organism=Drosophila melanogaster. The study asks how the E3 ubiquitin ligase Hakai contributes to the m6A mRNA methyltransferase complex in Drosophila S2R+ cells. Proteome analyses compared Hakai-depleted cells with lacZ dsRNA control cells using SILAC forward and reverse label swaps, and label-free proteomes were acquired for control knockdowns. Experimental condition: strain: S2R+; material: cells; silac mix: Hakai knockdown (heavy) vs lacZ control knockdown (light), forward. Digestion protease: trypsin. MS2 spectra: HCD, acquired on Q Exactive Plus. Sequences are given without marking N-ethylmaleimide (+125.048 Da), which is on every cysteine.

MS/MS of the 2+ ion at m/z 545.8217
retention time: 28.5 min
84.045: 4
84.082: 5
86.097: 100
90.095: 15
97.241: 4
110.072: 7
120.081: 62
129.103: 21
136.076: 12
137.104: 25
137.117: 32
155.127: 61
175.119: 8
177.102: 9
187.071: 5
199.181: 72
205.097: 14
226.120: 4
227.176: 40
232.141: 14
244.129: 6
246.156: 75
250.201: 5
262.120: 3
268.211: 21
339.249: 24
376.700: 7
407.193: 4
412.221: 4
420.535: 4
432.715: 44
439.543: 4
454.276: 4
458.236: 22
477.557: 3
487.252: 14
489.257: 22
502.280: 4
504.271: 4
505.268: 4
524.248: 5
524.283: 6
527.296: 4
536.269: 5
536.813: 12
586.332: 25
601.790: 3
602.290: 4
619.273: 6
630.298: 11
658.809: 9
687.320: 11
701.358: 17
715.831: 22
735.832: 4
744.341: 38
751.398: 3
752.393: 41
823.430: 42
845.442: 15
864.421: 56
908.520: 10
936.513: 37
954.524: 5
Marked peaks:
m/z 84.045: Imm-Q-NH3
m/z 86.097: Imm-L/I
m/z 137.117: y1-H2O
m/z 155.127: y1
m/z 250.201: y2-H2O
m/z 268.211: y2
m/z 339.249: y3
m/z 376.700: b6++
m/z 412.221: b7++
m/z 454.276: y4
m/z 524.283: b4
m/z 536.813: prec-H2O++
m/z 752.393: b6
m/z 823.430: b7
m/z 908.520: a8
m/z 936.513: b8
Candidate: R[Label:13C(6)15N(4)]QTQLDALK[Label:13C(6)15N(2)], probability 99%
PTMs: a heavy SILAC label on R1 and a heavy SILAC label on K9 | Chemical formula: C33[13C]12H81N9[15N]6O15 | Calculated mass: 1089.6261 Da | Bonds covered: 5 of 8 | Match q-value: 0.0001 | Organism: Drosophila melanogaster | Residues the ladder does not order: R1-Q4